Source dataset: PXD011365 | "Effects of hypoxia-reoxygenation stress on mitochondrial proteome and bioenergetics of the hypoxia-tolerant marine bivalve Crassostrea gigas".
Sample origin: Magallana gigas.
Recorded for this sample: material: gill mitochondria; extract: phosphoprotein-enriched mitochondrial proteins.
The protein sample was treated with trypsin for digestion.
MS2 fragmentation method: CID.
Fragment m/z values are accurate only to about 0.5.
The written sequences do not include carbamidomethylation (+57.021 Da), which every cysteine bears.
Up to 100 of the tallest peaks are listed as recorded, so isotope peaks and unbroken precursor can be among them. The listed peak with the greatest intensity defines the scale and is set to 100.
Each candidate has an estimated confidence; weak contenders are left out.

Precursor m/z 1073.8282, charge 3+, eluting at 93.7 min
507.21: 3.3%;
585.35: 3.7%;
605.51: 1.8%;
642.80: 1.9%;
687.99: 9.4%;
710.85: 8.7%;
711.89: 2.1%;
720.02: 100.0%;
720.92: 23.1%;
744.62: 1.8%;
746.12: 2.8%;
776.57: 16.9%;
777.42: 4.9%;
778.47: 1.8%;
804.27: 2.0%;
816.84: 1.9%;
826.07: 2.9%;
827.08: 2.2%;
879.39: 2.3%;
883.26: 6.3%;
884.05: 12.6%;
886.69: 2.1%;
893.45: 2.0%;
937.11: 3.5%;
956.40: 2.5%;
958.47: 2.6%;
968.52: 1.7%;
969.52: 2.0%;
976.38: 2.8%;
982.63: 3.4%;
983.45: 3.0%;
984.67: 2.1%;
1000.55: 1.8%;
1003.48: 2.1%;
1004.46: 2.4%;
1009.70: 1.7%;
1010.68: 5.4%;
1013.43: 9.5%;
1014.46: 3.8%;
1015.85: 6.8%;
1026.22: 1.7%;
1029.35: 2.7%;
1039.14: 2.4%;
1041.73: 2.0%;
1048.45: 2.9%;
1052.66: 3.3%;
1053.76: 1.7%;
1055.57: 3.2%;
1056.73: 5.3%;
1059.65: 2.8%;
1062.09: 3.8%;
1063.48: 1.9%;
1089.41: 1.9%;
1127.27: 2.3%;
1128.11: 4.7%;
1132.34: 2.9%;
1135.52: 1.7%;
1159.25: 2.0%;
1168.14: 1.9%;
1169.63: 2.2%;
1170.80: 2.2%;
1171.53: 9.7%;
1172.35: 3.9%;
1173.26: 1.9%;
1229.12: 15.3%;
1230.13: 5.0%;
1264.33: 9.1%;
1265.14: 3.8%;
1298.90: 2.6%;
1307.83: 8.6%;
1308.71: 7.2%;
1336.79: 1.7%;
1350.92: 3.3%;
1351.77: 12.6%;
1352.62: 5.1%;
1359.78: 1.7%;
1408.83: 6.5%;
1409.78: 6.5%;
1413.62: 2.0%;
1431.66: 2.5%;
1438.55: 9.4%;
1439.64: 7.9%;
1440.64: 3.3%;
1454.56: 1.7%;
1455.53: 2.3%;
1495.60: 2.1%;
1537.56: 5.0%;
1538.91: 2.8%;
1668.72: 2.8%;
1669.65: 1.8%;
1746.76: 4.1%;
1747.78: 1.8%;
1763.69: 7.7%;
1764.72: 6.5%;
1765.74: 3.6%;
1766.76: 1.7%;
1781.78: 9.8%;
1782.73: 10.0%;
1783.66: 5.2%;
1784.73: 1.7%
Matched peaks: 720.02: y14 2+ | 776.57: y15 2+ | 1782.73: b17 isotope | 1781.78: b17 | 1171.53: y22 2+ | 1013.43: y9 | 1438.55: y14 | 1264.33: y24 2+ | 1307.83: y25 2+ | 1439.64: y14 isotope | 1763.69: b17-H2O | 1408.83: y27 2+ | 1014.46: y9 isotope | 1668.72: b16 | 956.40: y8 | 879.39: b9 | 1169.63: y11 | 1669.65: b16 isotope
Proposed peptide: SSTQDSSADSCQTVTLIPGDGVGPELM[Oxidation]HSVK (confident, 98%)
Mass error: -2.5 ppm; Share of listed intensity explained: 42%; Cleavages seen: 9 of 30; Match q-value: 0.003; Measured neutral mass: 3218.463 Da; Termini: one end was not made by the enzyme; Residues whose order the peaks leave open: S1-Q4, D5-S6, A8-D9, S10-L16, P18-D20, G21-V22, P24-K31